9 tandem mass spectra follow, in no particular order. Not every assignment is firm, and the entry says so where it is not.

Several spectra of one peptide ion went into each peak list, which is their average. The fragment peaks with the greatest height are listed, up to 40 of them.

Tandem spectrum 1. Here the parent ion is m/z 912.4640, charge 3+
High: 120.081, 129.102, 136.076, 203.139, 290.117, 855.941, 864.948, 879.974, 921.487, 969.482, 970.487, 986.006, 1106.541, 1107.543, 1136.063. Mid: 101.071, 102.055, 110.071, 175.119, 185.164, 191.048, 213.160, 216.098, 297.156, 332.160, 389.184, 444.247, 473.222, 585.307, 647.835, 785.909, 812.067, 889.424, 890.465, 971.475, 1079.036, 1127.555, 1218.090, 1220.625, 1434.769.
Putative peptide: KVTDGVVTDEIHYLSAIEEGNYVIA
Est. probability: 90%
Protein match: DNA-directed RNA polymerase subunit beta (rpoB, P0A8V2); Protein positions: 593-617
Interpreted peaks:
* 136.076 = immonium Y
* 986.006 = b18++
* 921.487 = b17++
* 855.941 = b16-H2O++
* 1136.063 = b21++
* 203.139 = y2
* 864.948 = b16++
* 444.247 = b4
* 1079.036 = b20++
* 110.071 = immonium H
* 785.909 = b14++
* 102.055 = immonium E
* 647.835 = b12++
* 213.160 = VI internal
* 1127.555 = b21-NH3++
* 185.164 = VI-CO internal

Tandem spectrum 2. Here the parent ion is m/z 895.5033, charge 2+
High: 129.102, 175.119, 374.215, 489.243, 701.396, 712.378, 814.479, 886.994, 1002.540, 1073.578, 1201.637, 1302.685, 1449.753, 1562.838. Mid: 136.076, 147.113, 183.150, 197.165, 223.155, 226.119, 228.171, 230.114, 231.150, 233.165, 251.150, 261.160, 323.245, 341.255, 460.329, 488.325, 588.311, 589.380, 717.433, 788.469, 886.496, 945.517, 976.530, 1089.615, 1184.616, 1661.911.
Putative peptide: KVLFTQAGMLLVDQAR
Est. probability: 99%
Protein match: DNA-binding transcriptional dual regulator OxyR (oxyR, P0ACQ4); Protein positions: 54-69
Interpreted peaks:
* 1002.540 = y9
* 1302.685 = y12
* 1073.578 = y10
* 1449.753 = y13
* 1201.637 = y11
* 374.215 = y3
* 1562.838 = y14
* 175.119 = y1
* 701.396 = y6
* 814.479 = y7
* 886.994 = prec-NH3++
* 489.243 = y4
* 341.255 = b3
* 588.311 = y5
* 886.496 = prec-H2O++
* 488.325 = b4
* 945.517 = y8
* 788.469 = b7
* 323.245 = b3-H2O
* 460.329 = a4
* 261.160 = LF internal
* 228.171 = b2
* 1184.616 = y11-NH3
* 717.433 = b6
* 230.114 = TQ internal
* 1661.911 = y15
* 976.530 = b9
* 233.165 = LF-CO internal
* 1089.615 = b10

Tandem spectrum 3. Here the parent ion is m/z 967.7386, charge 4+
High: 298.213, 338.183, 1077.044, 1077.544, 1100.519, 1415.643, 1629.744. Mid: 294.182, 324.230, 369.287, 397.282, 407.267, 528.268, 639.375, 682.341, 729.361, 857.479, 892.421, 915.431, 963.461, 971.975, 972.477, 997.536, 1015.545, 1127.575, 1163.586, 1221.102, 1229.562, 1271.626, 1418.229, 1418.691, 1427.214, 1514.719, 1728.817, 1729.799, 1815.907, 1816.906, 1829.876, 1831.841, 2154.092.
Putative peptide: LAIVSTSN[Deamidated]AGTPLTTDATPLLTVDVWEHAYYIDYR
Est. probability: 90%
Protein match: Superoxide dismutase [Fe] (sodB, P0AGD3); Protein positions: 134-168
Interpreted peaks:
* 338.183 = y2
* 1077.544 = y17++ isotope
* 1077.044 = y17++
* 298.213 = b3
* 1415.643 = y10
* 1100.519 = y8
* 1629.744 = y12
* 963.461 = y7
* 972.477 = y15++ isotope
* 528.268 = PLTTD internal
* 1229.562 = y9
* 892.421 = y6
* 1829.876 = y14
* 1514.719 = y11
* 971.975 = y15++
* 397.282 = b4
* 1127.575 = y18++
* 915.431 = y14++
* 729.361 = y5
* 1729.799 = y13 isotope
* 639.375 = PLLTVD internal
* 1728.817 = y13
* 324.230 = PLL internal
* 369.287 = a4

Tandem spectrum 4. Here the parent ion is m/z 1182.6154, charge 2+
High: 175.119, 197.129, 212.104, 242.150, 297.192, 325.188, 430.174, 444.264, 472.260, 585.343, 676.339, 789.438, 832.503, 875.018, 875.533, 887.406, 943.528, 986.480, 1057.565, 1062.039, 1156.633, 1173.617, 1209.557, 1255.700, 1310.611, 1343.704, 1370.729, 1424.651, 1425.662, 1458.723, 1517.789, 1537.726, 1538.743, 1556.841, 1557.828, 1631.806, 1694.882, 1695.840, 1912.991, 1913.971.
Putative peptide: LKPGGIFLLN[Deamidated]TPYSADEVWSR
Est. probability: 90%
Protein match: Probable pyruvate-flavodoxin oxidoreductase (ydbK, P52647); Protein positions: 504-524
Interpreted peaks:
* 1209.557 = y10
* 1557.828 = b15-NH3 isotope
* 175.119 = y1
* 1556.841 = b15-NH3
* 325.188 = PGGI internal
* 1425.662 = y12
* 1538.743 = y13
* 472.260 = PGGIF internal
* 212.104 = PGG internal
* 1310.611 = y11
* 676.339 = y5
* 1062.039 = y19++
* 1173.617 = prec-H2O++
* 585.343 = PGGIFL internal

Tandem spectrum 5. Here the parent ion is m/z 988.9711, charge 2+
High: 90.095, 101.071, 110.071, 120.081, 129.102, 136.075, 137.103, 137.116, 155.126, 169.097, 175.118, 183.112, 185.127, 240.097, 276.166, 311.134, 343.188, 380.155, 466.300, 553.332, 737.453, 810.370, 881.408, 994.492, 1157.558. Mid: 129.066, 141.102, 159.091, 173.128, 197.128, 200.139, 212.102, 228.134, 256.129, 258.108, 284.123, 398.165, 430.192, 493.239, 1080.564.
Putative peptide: KYDAN[Deamidated]NIYLAANYGETR
Est. probability: 55%
Other contenders: KYDANN[Deamidated]IYLAANYGETR (confidence 35%)
Protein match: Outer membrane porin F (ompF, P02931); Protein positions: 241-257
Interpreted peaks (top candidate):
* 136.075 = immonium Y
* 881.408 = y8
* 276.166 = y2
* 1157.558 = y10
* 994.492 = y9
* 175.118 = y1
* 810.370 = y7

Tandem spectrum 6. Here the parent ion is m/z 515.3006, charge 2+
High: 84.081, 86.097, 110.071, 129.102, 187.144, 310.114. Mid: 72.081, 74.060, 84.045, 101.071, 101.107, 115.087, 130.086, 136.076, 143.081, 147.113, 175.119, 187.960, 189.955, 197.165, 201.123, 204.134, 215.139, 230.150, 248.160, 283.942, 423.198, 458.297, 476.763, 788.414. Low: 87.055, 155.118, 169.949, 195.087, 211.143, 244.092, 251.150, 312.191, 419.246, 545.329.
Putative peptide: KINESPLTK
Est. probability: 99%
Interpreted peaks:
* 84.081 = immonium K-NH3
* 129.102 = y1-H2O
* 86.097 = immonium L/I
* 147.113 = y1
* 130.086 = y1-NH3
* 248.160 = y2
* 458.297 = y4
* 74.060 = immonium T
* 101.107 = a1
* 84.045 = immonium E-H2O
* 788.414 = y7
* 230.150 = y2-H2O
* 87.055 = immonium N
* 545.329 = y5
* 312.191 = PLT internal

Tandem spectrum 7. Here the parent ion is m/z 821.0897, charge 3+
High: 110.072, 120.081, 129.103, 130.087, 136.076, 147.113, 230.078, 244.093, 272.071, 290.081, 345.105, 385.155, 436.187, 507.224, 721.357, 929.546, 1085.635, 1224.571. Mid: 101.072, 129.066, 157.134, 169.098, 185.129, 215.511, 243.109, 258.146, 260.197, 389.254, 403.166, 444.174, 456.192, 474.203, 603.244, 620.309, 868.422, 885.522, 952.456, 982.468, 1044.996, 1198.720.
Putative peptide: KLFTC[Carbamidomethyl]TNSPANDVQHFIDILK
Est. probability: 90%
Interpreted peaks:
* 129.103 = y1-H2O
* 147.113 = y1
* 110.072 = immonium H
* 120.081 = immonium F
* 130.087 = y1-NH3
* 1044.996 = b18++
* 952.456 = b8
* 885.522 = y7
* 260.197 = y2
* 101.072 = immonium Q
* 389.254 = b3

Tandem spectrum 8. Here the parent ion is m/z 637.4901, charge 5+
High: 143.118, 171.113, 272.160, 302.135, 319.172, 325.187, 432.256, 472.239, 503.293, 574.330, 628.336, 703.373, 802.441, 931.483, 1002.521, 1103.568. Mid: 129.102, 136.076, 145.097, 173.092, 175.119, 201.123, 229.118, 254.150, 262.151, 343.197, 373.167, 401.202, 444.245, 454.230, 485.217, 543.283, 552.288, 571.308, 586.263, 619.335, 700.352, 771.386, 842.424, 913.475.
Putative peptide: LDLYGKVDGLHYFSDN[Deamidated]KSEDGDQTYM[Oxidation]R
Est. probability: 60%
Interpreted peaks:
* 472.239 = b9-H2O++
* 136.076 = immonium Y
* 485.217 = y3
* 229.118 = b2
* 201.123 = a2
* 175.119 = y1
* 586.263 = y4
* 444.245 = b8-NH3++

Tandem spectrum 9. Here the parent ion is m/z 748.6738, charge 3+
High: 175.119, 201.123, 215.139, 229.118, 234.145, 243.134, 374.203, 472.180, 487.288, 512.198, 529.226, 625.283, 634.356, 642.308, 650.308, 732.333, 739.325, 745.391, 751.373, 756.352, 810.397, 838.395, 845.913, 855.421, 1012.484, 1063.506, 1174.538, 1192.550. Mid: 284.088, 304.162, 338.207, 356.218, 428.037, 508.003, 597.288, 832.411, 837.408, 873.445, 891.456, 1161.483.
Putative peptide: LGEDNINVVEGN[Deamidated]EQFIS[Phospho]ASK
Est. probability: 80%
Other contenders: LGEDNINVVEGN[Deamidated]EQFISAS[Phospho]K (confidence 20%)
Interpreted peaks (top candidate):
* 634.356 = y6-H3PO4
* 855.421 = b8
* 487.288 = y5-H3PO4
* 374.203 = y4-H3PO4
* 1063.506 = y10-H3PO4
* 1192.550 = y11-H3PO4
* 838.395 = b8-NH3
* 739.325 = b7-NH3
* 756.352 = b7
* 472.180 = y4
* 529.226 = b5
* 642.308 = b6
* 229.118 = VE internal
* 732.333 = y6
* 512.198 = b5-NH3
* 234.145 = y2
* 625.283 = b6-NH3
* 201.123 = VE-CO internal
* 1161.483 = y10
* 891.456 = y8-H3PO4
* 837.408 = b8-H2O

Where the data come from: Sampled organism(s): Escherichia coli. The method of fragmentation was HCD.